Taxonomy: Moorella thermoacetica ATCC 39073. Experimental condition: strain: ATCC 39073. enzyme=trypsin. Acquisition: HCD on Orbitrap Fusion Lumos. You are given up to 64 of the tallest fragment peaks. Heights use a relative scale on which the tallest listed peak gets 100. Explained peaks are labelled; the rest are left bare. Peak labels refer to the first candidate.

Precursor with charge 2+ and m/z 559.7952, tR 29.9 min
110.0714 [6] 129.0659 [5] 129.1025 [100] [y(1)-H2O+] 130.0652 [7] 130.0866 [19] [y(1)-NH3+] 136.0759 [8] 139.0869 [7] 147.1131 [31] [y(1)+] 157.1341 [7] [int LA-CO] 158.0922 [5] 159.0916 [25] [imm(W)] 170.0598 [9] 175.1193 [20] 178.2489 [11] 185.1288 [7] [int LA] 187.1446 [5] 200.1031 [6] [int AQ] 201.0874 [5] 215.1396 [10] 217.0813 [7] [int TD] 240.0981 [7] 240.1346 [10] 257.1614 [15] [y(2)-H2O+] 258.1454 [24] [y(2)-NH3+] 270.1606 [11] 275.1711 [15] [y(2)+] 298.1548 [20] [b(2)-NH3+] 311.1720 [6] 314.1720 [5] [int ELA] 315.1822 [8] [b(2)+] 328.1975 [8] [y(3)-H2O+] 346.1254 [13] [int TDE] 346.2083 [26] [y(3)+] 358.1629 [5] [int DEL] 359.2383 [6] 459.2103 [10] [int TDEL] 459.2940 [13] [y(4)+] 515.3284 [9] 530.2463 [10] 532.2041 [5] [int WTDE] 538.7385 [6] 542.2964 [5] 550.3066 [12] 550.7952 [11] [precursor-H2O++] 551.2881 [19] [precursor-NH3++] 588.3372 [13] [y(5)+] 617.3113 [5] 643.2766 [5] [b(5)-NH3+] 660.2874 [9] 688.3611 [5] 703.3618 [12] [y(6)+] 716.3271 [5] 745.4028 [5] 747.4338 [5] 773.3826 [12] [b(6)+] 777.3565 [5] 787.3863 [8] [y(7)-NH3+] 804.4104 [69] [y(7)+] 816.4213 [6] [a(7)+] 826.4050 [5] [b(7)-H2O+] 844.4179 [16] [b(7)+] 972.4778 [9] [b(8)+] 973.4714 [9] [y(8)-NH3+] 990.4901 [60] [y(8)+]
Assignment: KWTDELAQK, probability 0.99
Elemental formula: C50H79N13O16 | Calculated mass: 1117.5768 Da | Precursor mass error: -0.8 ppm | Intensity explained: 74% | Order not shown by the fragments: none